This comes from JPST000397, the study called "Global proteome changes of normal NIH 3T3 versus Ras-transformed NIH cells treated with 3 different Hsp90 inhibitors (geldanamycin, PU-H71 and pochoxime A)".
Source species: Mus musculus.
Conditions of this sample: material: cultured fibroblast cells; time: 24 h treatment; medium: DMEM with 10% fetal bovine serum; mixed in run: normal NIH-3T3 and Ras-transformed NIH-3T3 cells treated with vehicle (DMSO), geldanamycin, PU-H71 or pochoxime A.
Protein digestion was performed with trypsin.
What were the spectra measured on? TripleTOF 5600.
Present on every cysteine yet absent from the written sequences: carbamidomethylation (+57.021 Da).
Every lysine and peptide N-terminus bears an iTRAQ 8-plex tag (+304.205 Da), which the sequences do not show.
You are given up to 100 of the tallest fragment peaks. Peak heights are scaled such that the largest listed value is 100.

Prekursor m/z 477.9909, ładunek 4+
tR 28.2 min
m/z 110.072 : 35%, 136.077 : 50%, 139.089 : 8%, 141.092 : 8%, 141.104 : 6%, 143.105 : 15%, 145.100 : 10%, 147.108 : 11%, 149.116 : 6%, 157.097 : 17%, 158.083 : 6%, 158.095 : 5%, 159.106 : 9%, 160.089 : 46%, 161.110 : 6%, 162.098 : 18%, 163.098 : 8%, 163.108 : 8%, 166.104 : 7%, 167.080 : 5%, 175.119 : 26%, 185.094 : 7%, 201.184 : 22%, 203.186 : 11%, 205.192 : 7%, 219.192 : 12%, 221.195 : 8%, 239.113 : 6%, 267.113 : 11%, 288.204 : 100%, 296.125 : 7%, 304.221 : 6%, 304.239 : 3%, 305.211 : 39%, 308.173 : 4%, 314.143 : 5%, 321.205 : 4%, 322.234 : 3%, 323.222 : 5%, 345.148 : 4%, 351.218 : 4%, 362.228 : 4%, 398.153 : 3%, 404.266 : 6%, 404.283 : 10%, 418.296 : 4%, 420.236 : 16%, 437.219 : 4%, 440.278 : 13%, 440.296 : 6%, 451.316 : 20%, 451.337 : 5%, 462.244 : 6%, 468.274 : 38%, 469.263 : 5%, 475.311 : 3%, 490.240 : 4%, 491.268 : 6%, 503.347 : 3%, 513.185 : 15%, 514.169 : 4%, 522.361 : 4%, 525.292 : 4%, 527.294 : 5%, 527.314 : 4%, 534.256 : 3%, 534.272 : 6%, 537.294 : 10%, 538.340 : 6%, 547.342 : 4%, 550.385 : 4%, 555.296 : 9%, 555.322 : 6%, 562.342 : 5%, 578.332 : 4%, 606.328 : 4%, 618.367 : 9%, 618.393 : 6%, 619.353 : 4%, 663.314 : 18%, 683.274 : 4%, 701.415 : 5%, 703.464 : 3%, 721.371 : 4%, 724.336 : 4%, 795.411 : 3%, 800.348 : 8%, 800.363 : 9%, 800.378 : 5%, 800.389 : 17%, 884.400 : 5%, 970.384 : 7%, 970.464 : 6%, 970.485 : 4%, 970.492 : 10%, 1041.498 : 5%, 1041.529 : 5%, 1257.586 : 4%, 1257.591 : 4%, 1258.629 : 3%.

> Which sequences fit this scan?
  YSPSEAGLHEMDIR: 99%

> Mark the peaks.
y1 175.119
y2 288.204
y4 534.272
y5 663.314
y6 800.378
y8 970.485
y9 1041.529
y11 1257.591
b1 468.274
y1-17 158.095
b2-18 537.294
a1 440.278
a2 527.314
int GLH 308.173
int HEM 398.153
int GLHE 437.219
Imm-H 110.072
Imm-Y 136.077
tag ion 305.211

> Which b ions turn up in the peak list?
b1.

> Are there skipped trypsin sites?
Zero missed sites.

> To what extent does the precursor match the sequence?
Theory gives m/z 477.9911; the error is then -0.5 ppm.